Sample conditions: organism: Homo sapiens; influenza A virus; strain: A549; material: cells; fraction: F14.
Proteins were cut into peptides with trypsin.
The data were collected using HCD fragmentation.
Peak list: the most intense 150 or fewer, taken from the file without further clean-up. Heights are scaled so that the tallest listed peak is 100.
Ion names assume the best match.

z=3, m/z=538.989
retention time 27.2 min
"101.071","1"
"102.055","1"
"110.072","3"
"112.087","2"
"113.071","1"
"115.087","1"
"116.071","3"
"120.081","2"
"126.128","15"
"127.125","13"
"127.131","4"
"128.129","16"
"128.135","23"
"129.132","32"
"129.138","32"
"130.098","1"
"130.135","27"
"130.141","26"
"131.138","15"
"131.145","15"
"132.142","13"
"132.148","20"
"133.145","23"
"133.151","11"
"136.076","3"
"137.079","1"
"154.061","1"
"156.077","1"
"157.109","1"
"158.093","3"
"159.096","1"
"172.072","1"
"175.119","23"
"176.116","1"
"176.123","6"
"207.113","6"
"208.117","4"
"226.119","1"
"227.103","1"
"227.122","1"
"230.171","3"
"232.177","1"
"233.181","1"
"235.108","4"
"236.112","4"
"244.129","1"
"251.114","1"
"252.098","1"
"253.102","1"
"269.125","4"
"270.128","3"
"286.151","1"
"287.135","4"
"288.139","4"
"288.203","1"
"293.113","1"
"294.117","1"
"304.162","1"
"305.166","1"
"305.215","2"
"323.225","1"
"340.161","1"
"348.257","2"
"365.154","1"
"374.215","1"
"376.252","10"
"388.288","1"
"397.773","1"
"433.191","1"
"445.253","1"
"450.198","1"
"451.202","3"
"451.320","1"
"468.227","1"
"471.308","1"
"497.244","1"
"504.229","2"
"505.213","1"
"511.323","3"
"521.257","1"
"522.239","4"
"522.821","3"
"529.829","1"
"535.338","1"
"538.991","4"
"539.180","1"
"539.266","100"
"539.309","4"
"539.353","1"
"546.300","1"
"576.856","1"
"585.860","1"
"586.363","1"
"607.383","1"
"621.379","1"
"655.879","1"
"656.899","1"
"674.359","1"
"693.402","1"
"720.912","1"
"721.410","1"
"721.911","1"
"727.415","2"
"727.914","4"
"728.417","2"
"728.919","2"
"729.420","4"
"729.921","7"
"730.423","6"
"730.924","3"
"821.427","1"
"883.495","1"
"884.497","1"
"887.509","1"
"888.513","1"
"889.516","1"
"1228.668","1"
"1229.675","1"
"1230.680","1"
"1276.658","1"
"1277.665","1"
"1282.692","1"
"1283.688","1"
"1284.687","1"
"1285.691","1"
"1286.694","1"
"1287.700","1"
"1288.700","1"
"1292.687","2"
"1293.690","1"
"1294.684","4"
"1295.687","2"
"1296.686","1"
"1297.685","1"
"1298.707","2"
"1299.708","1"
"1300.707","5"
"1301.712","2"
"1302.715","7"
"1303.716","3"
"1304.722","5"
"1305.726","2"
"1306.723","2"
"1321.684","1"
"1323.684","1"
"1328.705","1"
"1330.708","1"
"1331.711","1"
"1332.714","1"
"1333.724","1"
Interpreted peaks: 175.119 y1 +R, 374.215 y3 +AQ, 445.253 y4 +A, 546.300 y5 +T, 674.359 y6 +Q, 821.427 y7 +F, 397.773 b2 2+ +(tmtpro)-GK(tmtpro), 471.308 b3 2+ +F, 535.338 b4 2+ +Q, 585.860 b5 2+ +T, 621.379 b6 2+ +A, 656.899 b7 2+ +A, 157.109 y1-H2O, 158.093 y1-NH3, 286.151 y2-NH3, 576.856 b5-H2O 2+, 538.991 prec 3+, 226.119 internal TAA-H2O, 244.129 internal TAA, 101.071 immonium Q, 112.087 immonium R-NH3, 120.081 immonium F, 305.215 intact tag, 126.128 tag reporter, 127.125 tag reporter, 127.131 tag reporter, 128.129 tag reporter, 128.135 tag reporter, 129.132 tag reporter, 129.138 tag reporter, 130.135 tag reporter, 130.141 tag reporter, 131.138 tag reporter, 131.145 tag reporter, 132.142 tag reporter, 132.148 tag reporter, 133.145 tag reporter, 133.151 tag reporter, 159.096 y1-NH3 isotope, 176.123 y1 isotope, 586.363 b5 2+ isotope
Best hit: (tmtpro)-GK(tmtpro)FQTAAQR
Match probability: 0.99
PTMs: a TMTpro tag on the N-terminus and a TMTpro tag on K2; Formula: C59[13C]14H121N17[15N]4O19; Monoisotopic mass: 1613.9499 Da; Matched intensity: 54%; Bonds covered: 7 of 8; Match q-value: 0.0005; Protein match: Nucleoprotein (NP, A0A3G2CFP0); Precursor neutral mass: 1613.945 Da; Residues the ladder does not order: G1-K2